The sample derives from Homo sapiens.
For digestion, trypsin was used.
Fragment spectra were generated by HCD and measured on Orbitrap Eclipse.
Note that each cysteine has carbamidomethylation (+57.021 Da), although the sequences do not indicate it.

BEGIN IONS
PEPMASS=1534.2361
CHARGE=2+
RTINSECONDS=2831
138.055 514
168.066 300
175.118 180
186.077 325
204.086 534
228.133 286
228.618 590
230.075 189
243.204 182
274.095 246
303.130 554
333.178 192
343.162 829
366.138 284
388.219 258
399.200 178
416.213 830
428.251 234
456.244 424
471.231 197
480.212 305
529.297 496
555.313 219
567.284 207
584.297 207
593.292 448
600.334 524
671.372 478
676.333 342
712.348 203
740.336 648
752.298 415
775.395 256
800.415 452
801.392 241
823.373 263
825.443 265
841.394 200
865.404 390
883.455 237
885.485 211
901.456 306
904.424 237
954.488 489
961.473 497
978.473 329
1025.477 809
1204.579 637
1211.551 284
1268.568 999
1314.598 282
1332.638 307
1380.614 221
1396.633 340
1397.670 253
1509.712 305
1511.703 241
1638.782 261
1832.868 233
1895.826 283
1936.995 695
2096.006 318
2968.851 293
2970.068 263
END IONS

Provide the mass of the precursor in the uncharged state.
Result 3066.458 Da; calc: (m/z − 1.00728) × 2.

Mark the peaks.
333.178 is y3 +ADK | 480.212 is y4 +M(ox) | 593.292 is y5 +L | 740.336 is y6 +M(ox) | 1025.477 is y9 +GEV | 1211.551 is y10 +W | 1268.568 is y11 +G | 1396.633 is y12 +Q | 1509.712 is y13 +L | 1895.826 is y16 +EEQ | 303.130 is b3 +STN | 416.213 is b4 +L | 529.297 is b5 +L | 600.334 is b6 +A | 671.372 is b7 +A | 800.415 is b8 +E | 901.456 is b9 +T | 676.333 is y6-CH4SO | 961.473 is y9-CH4SO | 883.455 is b9-H2O | 954.488 is b10-H2O | 388.219 is a4 | 228.133 is internal NL

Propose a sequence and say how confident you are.
STNLLAAETASLEEQLQGWGEVM(ox)LM(ox)ADK
Certainty: 0.99

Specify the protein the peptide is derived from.
ADP-ribosylation factor-like protein 6-interacting protein 1 (ARL6IP1, Q15041), residues 8 to 35.

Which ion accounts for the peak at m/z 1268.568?
The ion y11 accounts for m/z 1268.568: the last 11 residues (GWGEVMLMADK), charge 1+.

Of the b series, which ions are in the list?
b3, b4, b5, b6, b7, b8 and b9.